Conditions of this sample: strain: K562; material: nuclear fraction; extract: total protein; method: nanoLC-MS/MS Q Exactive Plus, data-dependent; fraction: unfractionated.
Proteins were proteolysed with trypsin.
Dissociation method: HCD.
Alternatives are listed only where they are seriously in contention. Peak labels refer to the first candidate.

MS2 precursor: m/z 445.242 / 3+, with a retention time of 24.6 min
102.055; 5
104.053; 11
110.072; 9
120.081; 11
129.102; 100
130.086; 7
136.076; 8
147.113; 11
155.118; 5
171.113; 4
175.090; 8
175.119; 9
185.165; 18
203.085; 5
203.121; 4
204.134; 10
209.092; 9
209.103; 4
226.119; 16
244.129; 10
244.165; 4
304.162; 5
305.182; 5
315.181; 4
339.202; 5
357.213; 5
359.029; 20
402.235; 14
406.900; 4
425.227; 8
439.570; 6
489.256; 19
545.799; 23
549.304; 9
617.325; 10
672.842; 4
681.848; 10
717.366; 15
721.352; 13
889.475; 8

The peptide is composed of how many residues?
Length: 13 residues.

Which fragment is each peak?
y1-H2O 129.102; y11++ 545.799; y10++ 489.256; b2-H2O 226.119; y4 402.235; y7 721.352; y1 147.113; imm. F 120.081; y2 204.134; b2 244.129; y5 549.304; y8++ 425.227; y1-NH3 130.086; prec-NH3+++ 439.570; y3 305.182; b3 357.213; b3-H2O 339.202; y12+++ 406.900

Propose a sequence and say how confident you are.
{"DKLGAKGDFPTGK": "very strong"}